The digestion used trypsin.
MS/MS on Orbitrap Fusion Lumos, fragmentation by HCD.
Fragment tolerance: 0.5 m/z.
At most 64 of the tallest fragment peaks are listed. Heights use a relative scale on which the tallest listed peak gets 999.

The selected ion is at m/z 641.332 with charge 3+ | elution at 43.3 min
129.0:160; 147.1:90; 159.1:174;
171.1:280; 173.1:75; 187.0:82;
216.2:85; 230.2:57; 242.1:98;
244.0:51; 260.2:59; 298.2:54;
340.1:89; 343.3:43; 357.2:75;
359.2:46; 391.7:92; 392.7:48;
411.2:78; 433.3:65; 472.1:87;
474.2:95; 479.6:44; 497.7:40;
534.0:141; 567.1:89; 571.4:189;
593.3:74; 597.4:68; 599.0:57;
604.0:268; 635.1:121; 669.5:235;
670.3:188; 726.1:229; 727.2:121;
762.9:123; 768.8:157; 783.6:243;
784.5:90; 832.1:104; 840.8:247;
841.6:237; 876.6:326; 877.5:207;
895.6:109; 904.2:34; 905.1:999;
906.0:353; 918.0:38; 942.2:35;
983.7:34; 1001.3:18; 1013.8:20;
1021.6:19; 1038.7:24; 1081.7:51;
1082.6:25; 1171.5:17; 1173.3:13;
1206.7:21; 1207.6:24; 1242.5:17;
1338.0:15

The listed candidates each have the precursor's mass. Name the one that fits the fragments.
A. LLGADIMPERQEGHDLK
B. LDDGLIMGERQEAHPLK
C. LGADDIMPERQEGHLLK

Option C, LGADDIMPERQEGHLLK. In terms of matched b and y ions, the counts are 7 for A, 6 for B and 19 for C.

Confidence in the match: 99%
Matched peaks: [(147.1, "y1"), (260.2, "y2"), (187.0, "y3++"), (1206.7, "y10"), (604.0, "y10++"), (726.1, "y12++"), (783.6, "y13++"), (840.8, "y14++"), (876.6, "y15++"), (905.1, "y16++"), (171.1, "b2"), (242.1, "b3"), (357.2, "b4"), (472.1, "b5"), (129.0, "y1-H2O"), (567.1, "y5 or b6-H2O"), (669.5, "y11++ or b12-H2O++"), (832.1, "b15++ or y14-H2O++")]